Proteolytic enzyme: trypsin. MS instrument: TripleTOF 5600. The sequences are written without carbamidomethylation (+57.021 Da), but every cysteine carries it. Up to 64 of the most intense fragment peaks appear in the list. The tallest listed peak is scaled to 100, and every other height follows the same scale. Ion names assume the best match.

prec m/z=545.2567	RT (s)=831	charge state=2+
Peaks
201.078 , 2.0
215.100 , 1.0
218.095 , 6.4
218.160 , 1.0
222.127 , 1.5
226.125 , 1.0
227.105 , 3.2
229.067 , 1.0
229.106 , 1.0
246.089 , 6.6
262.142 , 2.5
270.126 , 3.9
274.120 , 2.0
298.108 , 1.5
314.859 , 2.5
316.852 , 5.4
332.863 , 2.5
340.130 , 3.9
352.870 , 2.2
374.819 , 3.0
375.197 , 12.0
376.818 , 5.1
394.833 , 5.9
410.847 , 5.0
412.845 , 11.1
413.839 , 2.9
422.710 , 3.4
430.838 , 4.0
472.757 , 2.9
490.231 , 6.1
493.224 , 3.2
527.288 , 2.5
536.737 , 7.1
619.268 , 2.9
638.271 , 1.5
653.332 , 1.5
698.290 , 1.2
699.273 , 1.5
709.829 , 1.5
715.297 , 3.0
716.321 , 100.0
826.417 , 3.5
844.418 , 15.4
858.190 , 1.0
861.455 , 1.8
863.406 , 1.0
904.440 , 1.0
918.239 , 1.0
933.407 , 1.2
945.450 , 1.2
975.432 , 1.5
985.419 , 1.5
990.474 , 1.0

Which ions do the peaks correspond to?
y3 +AER = 375.197, y4 +D = 490.231, y5 +E = 619.268, y6 +P = 716.321, y7 +K = 844.418, y7++ = 422.710, b2 +NM = 246.089, b6 = 715.297, y7-H2O = 826.417, b2-NH3 = 229.067, b6-NH3 = 698.290, a2 = 218.095, precursor-NH3++ = 536.737

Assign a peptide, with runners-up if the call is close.
NMKPEDAER (99%)